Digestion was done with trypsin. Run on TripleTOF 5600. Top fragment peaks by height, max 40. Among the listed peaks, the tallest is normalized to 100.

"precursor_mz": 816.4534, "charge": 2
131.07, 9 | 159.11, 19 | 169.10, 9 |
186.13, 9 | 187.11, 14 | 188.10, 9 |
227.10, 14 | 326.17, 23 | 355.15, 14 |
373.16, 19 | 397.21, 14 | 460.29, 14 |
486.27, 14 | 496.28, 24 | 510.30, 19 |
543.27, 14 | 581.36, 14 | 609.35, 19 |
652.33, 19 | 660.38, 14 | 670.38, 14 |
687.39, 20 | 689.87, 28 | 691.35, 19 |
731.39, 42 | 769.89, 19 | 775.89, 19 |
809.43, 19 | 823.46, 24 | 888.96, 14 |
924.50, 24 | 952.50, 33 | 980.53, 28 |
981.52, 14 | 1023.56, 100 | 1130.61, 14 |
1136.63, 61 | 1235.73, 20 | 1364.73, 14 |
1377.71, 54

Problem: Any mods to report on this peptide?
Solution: No.

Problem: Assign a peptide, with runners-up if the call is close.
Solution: VAPEVIAEYTVTALR (very strong, 99%)

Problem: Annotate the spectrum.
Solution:
1023.56: y9
1136.63: y10
731.39: y13 2+
952.50: y8
496.28: b5
823.46: y7
326.17: internal PEV
609.35: y11-H2O 2+
809.43: b8
227.10: internal PE
397.21: b4
460.29: y4
1364.73: y12
169.10: internal AP